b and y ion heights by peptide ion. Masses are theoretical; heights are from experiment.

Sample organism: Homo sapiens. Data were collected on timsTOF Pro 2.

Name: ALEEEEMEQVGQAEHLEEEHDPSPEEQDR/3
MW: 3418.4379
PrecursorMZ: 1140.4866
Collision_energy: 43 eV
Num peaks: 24
443.214 57 b4
547.247 79 y4
572.256 13 b5
669.781 70 y11 2+
701.299 100 b6
773.342 28 y6
832.339 41 b7
855.366 41 y14 2+
855.867 55 b15 2+
957.427 38 y8
961.382 56 b8
988.417 38 y16 2+
1023.935 36 y17 2+
1041.452 56 b18 2+
1072.454 34 y9
1087.965 54 y18 2+
1089.440 27 b9
1116.475 69 y19 2+
1166.010 60 y20 2+
1188.509 32 b10
1209.513 23 y10
1373.589 39 b12
1424.602 40 y24 2+
1444.626 29 b13

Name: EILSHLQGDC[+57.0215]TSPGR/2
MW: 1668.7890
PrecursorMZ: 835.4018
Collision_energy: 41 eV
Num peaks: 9
580.309 89 b5
677.304 100 y6
821.452 59 b7
849.352 73 y8
977.411 82 y9
993.500 54 b9
1090.495 48 y10
1227.553 21 y11
1314.586 65 y12

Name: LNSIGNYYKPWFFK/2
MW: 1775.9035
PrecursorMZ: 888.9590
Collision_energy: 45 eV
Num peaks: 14
294.181 64 y2
315.166 64 b3
441.250 50 y3
599.315 70 b6
627.329 56 y4
724.382 100 y5
762.378 33 b7
852.477 40 y6
1015.540 34 y7
1178.603 47 y8
1292.646 52 y9
1336.668 54 b11
1349.668 25 y10
1483.737 8 b12